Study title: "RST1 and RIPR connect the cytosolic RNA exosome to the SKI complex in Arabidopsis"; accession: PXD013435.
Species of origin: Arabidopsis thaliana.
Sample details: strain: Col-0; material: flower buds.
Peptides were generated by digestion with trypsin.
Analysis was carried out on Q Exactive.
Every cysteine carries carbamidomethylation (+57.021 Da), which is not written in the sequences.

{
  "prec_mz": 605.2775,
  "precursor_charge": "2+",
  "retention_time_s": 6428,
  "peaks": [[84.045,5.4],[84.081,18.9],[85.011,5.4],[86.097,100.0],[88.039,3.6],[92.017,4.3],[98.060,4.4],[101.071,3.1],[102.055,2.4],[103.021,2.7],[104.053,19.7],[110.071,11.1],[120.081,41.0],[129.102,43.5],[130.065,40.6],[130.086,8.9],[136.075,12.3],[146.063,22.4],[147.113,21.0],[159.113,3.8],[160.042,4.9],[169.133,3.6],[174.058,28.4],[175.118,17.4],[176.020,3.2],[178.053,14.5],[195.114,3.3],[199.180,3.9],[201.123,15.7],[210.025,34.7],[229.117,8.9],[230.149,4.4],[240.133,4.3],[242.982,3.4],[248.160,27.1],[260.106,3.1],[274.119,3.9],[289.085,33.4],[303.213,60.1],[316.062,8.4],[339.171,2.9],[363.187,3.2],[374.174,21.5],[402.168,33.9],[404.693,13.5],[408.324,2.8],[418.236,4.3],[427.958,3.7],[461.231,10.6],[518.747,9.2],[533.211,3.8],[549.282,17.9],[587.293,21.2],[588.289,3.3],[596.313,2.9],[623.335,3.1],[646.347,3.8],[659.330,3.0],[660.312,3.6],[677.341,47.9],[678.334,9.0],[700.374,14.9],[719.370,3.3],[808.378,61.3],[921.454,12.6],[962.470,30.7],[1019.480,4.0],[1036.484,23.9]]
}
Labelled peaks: 175.12 = y1 +R, 303.21 = y2 +K, 418.24 = y3 +D, 549.28 = y4 +M, 677.34 = y5 +Q, 339.17 = y5^2, 808.38 = y6 +M, 404.69 = y6^2, 921.45 = y7 +L, 461.23 = y7^2, 1036.48 = y8 +D, 518.75 = y8^2, 174.06 = b1 +[Acetyl]-M, 289.09 = b2 +D, 402.17 = b3 +L, 533.21 = b4 +M, 659.33 = y5-18, 660.31 = y5-17, 146.06 = a1, 374.17 = a3, 201.12 = internal-DL-28, 229.12 = internal-DL, 260.11 = internal-MQ, 84.05 = Imm-Q-17, 84.08 = Imm-K-17, 86.10 = Imm-L/I, 88.04 = Imm-D, 101.07 = Imm-Q, 104.05 = Imm-M
Candidate peptides:
1. [Acetyl]-MDLMQMDKR: 99%
Mods: acetylation on the N-terminus
Calculated mass: 1208.5352 Da
Error: +4.3 ppm
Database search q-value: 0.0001
Measured neutral mass: 1208.540 Da
Order not fixed by the main ion series: none